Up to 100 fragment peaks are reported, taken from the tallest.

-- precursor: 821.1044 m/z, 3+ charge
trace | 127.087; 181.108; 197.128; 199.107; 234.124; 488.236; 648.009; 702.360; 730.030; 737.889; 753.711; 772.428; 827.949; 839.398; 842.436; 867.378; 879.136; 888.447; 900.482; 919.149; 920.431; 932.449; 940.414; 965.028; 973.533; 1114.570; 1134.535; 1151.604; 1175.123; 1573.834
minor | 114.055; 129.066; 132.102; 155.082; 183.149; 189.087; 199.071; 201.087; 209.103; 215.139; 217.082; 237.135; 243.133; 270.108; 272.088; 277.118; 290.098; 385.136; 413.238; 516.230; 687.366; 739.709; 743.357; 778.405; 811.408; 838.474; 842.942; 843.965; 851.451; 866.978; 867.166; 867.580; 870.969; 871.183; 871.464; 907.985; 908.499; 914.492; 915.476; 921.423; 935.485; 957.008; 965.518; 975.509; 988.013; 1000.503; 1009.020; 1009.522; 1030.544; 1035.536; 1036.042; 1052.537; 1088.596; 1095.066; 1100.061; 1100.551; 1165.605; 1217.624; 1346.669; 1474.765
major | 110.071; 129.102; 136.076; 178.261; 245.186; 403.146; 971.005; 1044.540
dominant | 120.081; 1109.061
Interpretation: (+42.01)-ASSDIQVKELEKRASGQAFELI
Conf.: almost certain, 99%
Formula: C107H177N29O37
Monoisotopic mass: 2460.2860 Da
Mass error: +2.2 ppm
Explained intensity: 51%
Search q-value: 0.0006
Taxon: Homo sapiens
Measured neutral mass: 2460.291 Da
Order taken from the database: S3-D4, Q6-V7, K8-E9, L10-R13, A14-S15, G16-A18
Matched peaks: 114.055 (b1) | 120.081 (immonium F) | 132.102 (y1) | 201.087 (b2) | 215.139 (int(EL-CO)) | 243.133 (int(EL)) | 245.186 (y2) | 270.108 (b3-H2O) | 272.088 (int(SSD-H2O)) | 277.118 (int(FE)) | 290.098 (int(SSD)) | 385.136 (b4-H2O) | 403.146 (b4) | 488.236 (a5) | 516.230 (b5) | 743.357 (b7) | 842.942 (b15 2+) | 935.485 (y9) | 965.028 (y17-NH3 2+) | 971.005 (b18 2+) | 973.533 (y17 2+) | 1000.503 (b9) | 1035.536 (b19-H2O 2+) | 1036.042 (b19-H2O 2+ iso1) | 1044.540 (b19 2+) | 1100.061 (b20-H2O 2+) | 1100.551 (b20-NH3 2+) | 1109.061 (b20 2+) | 1165.605 (b21 2+) | 1573.834 (y14-NH3)

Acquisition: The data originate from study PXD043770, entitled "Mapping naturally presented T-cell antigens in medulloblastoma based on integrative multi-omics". The sample was sourced from Homo sapiens. The sample: material: brain tumor tissue; clinical group: medulloblastoma; extract: HLA class II immunoprecipitation (Tü39 and L243). Protease digestion: not performed. MS instrument: Orbitrap Fusion Lumos | fragmentation: HCD.